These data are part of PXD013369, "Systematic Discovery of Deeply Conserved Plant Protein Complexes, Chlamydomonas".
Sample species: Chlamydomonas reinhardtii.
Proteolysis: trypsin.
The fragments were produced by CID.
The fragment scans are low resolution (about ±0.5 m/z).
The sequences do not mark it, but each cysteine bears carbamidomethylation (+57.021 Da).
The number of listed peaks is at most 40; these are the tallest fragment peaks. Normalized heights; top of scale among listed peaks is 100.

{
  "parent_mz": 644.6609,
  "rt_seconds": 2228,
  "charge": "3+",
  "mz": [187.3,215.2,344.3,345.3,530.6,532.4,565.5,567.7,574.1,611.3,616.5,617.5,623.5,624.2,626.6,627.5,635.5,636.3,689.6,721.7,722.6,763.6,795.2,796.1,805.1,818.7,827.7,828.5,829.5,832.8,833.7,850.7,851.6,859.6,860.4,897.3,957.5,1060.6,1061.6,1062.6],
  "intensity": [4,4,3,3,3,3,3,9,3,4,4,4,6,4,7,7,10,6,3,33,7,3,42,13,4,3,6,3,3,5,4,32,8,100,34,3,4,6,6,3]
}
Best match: TLEFPIHHSNVM[Oxidation]LYSK (prob. 0.90)
Mods: oxidation on M12
Elemental formula: C88H134N22O25S
Theoretical neutral mass: 1930.9611 Da
Intensity explained: 47%
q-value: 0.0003
Protein: KOW domain-containing protein (CHLRE_16g652550v5, A8J9D9)
Organism: Chlamydomonas reinhardtii
Order not shown by the fragments: T1-L2, P5-I6, H7-K16
Marked peaks: a2 = 187.3, b2 = 215.2, b3 = 344.3, y10++ = 616.5, y12++ = 721.7, y13++ = 795.2, y14++ = 859.6